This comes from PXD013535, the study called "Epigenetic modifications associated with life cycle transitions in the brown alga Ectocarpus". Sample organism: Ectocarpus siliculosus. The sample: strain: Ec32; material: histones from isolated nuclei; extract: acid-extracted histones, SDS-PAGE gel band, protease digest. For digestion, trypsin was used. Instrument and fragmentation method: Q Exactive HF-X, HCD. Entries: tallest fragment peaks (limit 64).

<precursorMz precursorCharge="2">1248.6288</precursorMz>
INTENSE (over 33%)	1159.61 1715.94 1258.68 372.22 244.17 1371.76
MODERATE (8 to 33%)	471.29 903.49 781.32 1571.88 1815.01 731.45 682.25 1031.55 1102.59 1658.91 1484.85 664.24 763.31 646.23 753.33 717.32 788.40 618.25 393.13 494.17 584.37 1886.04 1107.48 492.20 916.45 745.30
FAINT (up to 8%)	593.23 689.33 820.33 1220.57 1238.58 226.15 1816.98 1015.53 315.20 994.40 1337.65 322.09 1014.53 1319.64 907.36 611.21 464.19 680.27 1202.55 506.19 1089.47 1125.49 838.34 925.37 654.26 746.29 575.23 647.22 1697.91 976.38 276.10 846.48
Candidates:
  TSTC(pam)M(ox)AVGSSLLVGAQGDFIVGAPK	70%
Measured neutral mass: 2495.243 Da
Labelled peaks:
226.15: y(2)-18
244.17: y(2)
276.10: int. TC(pam)
315.20: y(3)
322.09: int. C(pam)M(ox)
372.22: y(4)
393.13: int. C(pam)M(ox)A
471.29: y(5)
492.20: int. C(pam)M(ox)AV
494.17: int. TC(pam)M(ox)A
584.37: y(6)
611.21: b(5)
618.25: b(6)-64
654.26: a(6)
664.24: b(6)-18
682.25: b(6)
717.32: b(7)-64
731.45: y(7)
753.33: a(7)
763.31: b(7)-18
781.32: b(7)
820.33: b(8)-18
838.34: b(8)
846.48: y(8)
903.49: y(9)
907.36: b(9)-18
925.37: b(9)
994.40: b(10)-18
1014.53: y(10)-17
1015.53: y(10)-17 iso1
1031.55: y(10)
1102.59: y(11)
1107.48: b(11)-18
1125.49: b(11)
1159.61: y(12)
1220.57: b(12)-18
1238.58: b(12)
1258.68: y(13)
1319.64: b(13)-18
1337.65: b(13)
1371.76: y(14)
1484.85: y(15)
1571.88: y(16)
1658.91: y(17)
1697.91: y(18)-18
1715.94: y(18)
1815.01: y(19)
1886.04: y(20)